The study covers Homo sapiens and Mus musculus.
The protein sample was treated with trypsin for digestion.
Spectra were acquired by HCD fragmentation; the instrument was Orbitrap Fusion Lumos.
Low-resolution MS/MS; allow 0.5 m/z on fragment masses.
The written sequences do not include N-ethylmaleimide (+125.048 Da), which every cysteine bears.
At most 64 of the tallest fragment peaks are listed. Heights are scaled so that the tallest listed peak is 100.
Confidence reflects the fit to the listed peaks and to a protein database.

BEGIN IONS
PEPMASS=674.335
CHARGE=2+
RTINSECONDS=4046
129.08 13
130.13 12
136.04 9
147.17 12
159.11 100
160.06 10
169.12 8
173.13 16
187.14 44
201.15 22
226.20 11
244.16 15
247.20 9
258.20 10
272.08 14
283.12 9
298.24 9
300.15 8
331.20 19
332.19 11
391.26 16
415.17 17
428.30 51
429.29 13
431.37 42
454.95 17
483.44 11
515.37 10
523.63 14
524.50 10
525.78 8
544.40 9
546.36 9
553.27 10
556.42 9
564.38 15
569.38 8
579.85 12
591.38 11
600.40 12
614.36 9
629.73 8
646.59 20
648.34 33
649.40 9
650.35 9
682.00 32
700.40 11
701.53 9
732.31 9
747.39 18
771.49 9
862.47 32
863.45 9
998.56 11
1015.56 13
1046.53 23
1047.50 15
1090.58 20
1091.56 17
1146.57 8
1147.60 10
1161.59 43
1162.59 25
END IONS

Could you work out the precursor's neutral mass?
M = (m/z − 1.00728) × 2 = 1346.655 Da.

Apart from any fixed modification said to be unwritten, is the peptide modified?
No modification to report.

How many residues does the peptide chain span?
Number of residues: 12.

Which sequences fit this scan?
- SVACDVGYPALK, very strong

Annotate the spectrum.
y1-H2O (129.08), Imm-Y (136.04), y1 (147.17), a2 (159.11), b2-H2O (169.12), b2 (187.14), b3 (258.20), y3 (331.20), y4 (428.30), y4 isotope (429.29), y5 (591.38), y6 (648.34), y6 isotope (649.40), b6 (700.40), y7 (747.39), y8 (862.47), y8 isotope (863.45), y9 (1090.58), y9 isotope (1091.56), y10 (1161.59), y10 isotope (1162.59)

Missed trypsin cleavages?
None present.

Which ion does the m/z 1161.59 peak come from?
The identity of the m/z 1161.59 peak is y10: the last 10 residues (ACDVGYPALK), charge 1+.

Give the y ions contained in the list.
y1, y3, y4, y5, y6, y7, y8, y9 and y10.

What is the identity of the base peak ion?
The ion observed at m/z 159.11 is a2. It represents the first 2 residues (SV), charge 1+, minus CO.